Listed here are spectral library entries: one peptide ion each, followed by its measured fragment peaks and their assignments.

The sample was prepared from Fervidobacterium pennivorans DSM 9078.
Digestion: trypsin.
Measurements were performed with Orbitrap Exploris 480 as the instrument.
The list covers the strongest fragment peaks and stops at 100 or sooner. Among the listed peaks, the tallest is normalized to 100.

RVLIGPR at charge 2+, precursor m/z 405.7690
120.0805=5;
129.0658=2;
129.1022=17;
130.0861=2;
130.0968=1;
132.1017=1;
133.0971=1;
136.0753=7;
140.0821=2;
141.0661=4;
143.1180=3;
145.0969=1;
147.1129=5;
155.0815=2;
155.1180=6;
157.1091=5 (y1-H2O);
158.0916=10 (y1-NH3);
159.0765=28;
159.0922=1;
169.1336=4;
171.1493=2;
173.0914=3;
173.1301=1;
174.0703=2;
175.1189=100 (y1);
183.1136=2;
187.0712=15;
197.1276=10;
201.1232=3;
203.1209=18;
211.1559=3;
212.1392=1;
215.1130=2;
225.1240=2;
226.5308=2;
226.5612=10;
228.1812=2 (a2);
231.1168=11;
232.1153=2;
232.1409=10;
237.1240=4;
237.1627=9;
239.1519=1 (b2-NH3);
242.1133=2;
246.1265=1;
255.1466=7 (y2-NH3);
260.1056=2;
262.1537=3;
269.1611=1;
270.1063=1;
272.1705=2 (y2);
280.1667=3;
288.1177=2;
289.1325=18;
294.6768=3;
303.2133=1;
303.6725=4;
304.1705=3;
306.1599=4;
307.1452=3;
312.1667=7 (y3-NH3);
312.6771=10;
329.1948=3 (y3);
339.1939=2;
340.1511=2;
343.2065=2;
348.1981=2;
360.2353=25;
363.2073=1;
369.2604=2 (b3);
370.1909=6;
376.1609=2;
376.2426=3;
387.2151=1;
388.2011=11;
395.2045=5;
396.7043=3;
397.1960=2;
397.2563=21 (parent-NH3²⁺);
397.3156=2;
425.2399=1;
442.2781=3 (y4);
454.3509=4 (a4);
473.3215=4;
482.3427=6 (b4);
496.2478=5;
522.3412=2 (b5-NH3);
523.2982=17;
539.3672=10 (b5);
555.3585=7 (y5);
567.2842=1;
588.3499=5;
607.3265=2;
624.3455=22;
636.4265=2 (b6);
637.4092=1 (y6-NH3);
654.4280=10 (y6);
664.4155=2;
687.3553=1;
751.4806=6
Chance of being right: 0.99

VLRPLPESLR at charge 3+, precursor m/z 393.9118
120.0806=48;
129.1021=63;
130.0862=23;
132.1021=4;
136.0755=33;
143.1176=4;
145.0968=17;
147.1127=43;
157.1083=7 (y1-H2O);
158.0918=9 (y1-NH3);
173.0919=7;
173.1277=9 (int. SL-CO);
175.1187=61 (y1);
180.1022=5;
183.1489=11 (int. PL-CO);
185.1339=10 (b3²⁺);
185.1647=35 (a2);
186.1236=6;
187.1079=7;
199.1072=12 (int. PE-CO);
199.1810=12;
201.1232=20 (int. SL);
211.1440=7 (int. PL);
213.1585=8 (b2);
219.1484=11;
219.6634=17;
221.1036=5;
226.5347=12;
226.5669=16;
226.6706=6;
227.1012=13 (int. PE);
229.1178=8;
233.1650=8;
237.1230=33;
246.1815=6;
247.1443=5;
249.0980=15;
249.1599=7;
253.1656=21;
254.1626=5 (int. RP);
265.1181=5;
267.1092=6;
270.1924=11 (y2-H2O);
271.1806=11;
276.2048=100;
277.1550=4;
282.1548=15;
288.2028=14 (y2);
290.2026=7 (b5²⁺);
292.1629=9 (y5-H2O²⁺);
301.1682=45 (y5²⁺);
310.1767=6;
314.1352=6 (int. PES);
330.1964=8;
332.1640=6;
332.2280=6;
339.2502=14;
356.7152=12;
359.2394=6;
362.1830=6;
369.2600=34 (b3);
375.2349=76 (y3);
380.1940=5;
385.7159=5;
420.7624=7;
445.3119=5;
452.3340=24;
466.3155=14 (b4);
468.2452=7;
472.3240=7;
475.2823=5 (y8-H2O²⁺);
475.7789=6 (y8-NH3²⁺);
477.3047=13;
480.3289=7 (int. LRPL);
484.2865=35 (y8²⁺);
486.2666=26 (y4-H2O);
496.2448=4;
500.3552=5;
504.2768=72 (y4);
522.3271=6;
525.2469=5;
531.8234=15 (y9-H2O²⁺);
533.8444=6;
540.8292=79 (y9²⁺);
551.4025=65 (a5);
556.3445=6;
565.3081=9;
573.2969=6;
579.3965=98 (b5);
583.3206=6 (y5-H2O);
584.3088=9 (y5-NH3);
601.3300=86 (y5);
615.3821=16;
638.3501=6;
672.3636=5;
687.4334=4;
706.4271=4;
712.4239=4;
793.4533=6 (y7-H2O);
811.4681=22 (y7)
Chance of being right: 0.99

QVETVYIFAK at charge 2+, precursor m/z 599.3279
120.0807=81 (immonium F);
129.0658=5;
129.1021=99 (y1-H2O);
130.0497=6;
130.0653=5;
130.0862=28 (y1-NH3);
136.0756=60 (immonium Y);
138.0914=5;
143.1174=8;
147.1127=61 (y1);
155.1173=14;
157.1332=7;
159.0917=7;
159.1125=11;
171.1118=7;
173.1285=24;
175.1187=19;
182.1286=44;
183.1127=100;
183.1487=7;
185.0919=8;
185.1640=8;
187.1075=13;
191.1177=5 (int. FA-CO);
197.1291=7;
199.1801=14;
200.1392=87 (a2);
201.1226=21 (y2-NH3);
203.1021=5 (int. ET-CO);
210.1235=22 (b2-H2O);
211.1072=22 (b2-NH3);
211.1452=7;
212.1052=5;
213.0868=20 (int. ET-H2O);
215.1392=6;
218.1498=46 (y2);
219.1122=5 (int. FA);
226.5527=22;
227.1763=6;
228.1344=18 (b2);
229.1184=6 (int. VE);
231.0961=6 (int. ET);
244.1644=11;
249.1596=11 (int. YI-CO);
261.1589=5 (int. IF);
263.1394=12 (int. VY);
277.1539=12 (int. YI);
312.1546=13 (int. VET-H2O);
330.1658=10 (int. VET);
339.1648=9 (b3-H2O);
340.1505=10 (b3-NH3);
364.1867=13 (int. TVY);
365.2188=61 (y3);
376.2206=5 (int. VYI);
423.1866=25;
424.2185=5;
440.2103=7 (b4-H2O);
441.1958=12 (b4-NH3);
471.2075=7;
475.2167=8;
478.3037=25 (y4);
493.2272=11 (int. ETVY);
494.2557=6;
495.2603=7 (int. YIFA);
500.2941=8;
502.2516=8;
521.2714=5;
522.2569=11;
539.2795=16 (b5-H2O);
560.3094=7;
570.3097=5;
581.2819=7;
582.3463=5;
586.3348=15;
588.3038=7;
590.3239=31 (parent-H2O²⁺);
606.3258=5;
641.3653=60 (y5);
697.3635=8;
698.9029=5;
699.4446=8;
702.3442=36 (b6-H2O);
740.4337=25 (y6);
787.4338=9;
788.4803=5;
812.9583=5;
813.4686=5;
815.4278=22 (b7-H2O);
834.4484=4;
841.4836=30 (y7);
861.4540=7;
862.4568=7;
885.4343=5;
900.5145=7;
902.5226=5;
934.5140=8;
952.5163=10 (y8-H2O);
962.5013=8 (b8-H2O);
970.5226=47 (y8);
1032.5530=5
Chance of being right: 0.99